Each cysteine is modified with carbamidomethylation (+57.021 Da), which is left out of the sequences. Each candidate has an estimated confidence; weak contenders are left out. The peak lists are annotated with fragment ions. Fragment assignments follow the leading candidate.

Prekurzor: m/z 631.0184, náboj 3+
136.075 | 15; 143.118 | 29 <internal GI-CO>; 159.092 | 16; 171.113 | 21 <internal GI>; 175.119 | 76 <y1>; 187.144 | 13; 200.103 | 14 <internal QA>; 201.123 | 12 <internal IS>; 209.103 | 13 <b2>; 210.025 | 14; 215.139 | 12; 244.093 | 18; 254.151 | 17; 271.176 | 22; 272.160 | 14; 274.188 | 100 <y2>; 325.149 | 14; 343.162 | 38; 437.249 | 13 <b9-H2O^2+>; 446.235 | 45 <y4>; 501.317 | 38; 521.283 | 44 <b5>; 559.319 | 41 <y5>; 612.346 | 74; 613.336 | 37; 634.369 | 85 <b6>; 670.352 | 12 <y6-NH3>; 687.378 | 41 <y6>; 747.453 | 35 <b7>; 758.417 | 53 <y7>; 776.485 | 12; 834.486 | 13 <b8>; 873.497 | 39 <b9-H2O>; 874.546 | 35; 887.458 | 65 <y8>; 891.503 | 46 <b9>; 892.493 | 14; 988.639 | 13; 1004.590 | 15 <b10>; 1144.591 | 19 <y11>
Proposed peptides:
1. AHIQALISGIEAQLGDVR | very high
PTMs: none | Precursor error: +0.6 ppm | Share of listed intensity explained: 67% | Source protein: Keratin, type I cytoskeletal 19 (KRT19, P08727) | Location: 336-353 | Organism: Homo sapiens | Precursor neutral mass: 1890.033 Da

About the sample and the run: The biological source of the sample is Homo sapiens. Conditions of this sample: material: lung tissue; clinical group: lung adenocarcinoma tumor; method: nanoLC-MS/MS, Q Exactive Plus, data-dependent, label-free. Fragmentation was carried out by HCD.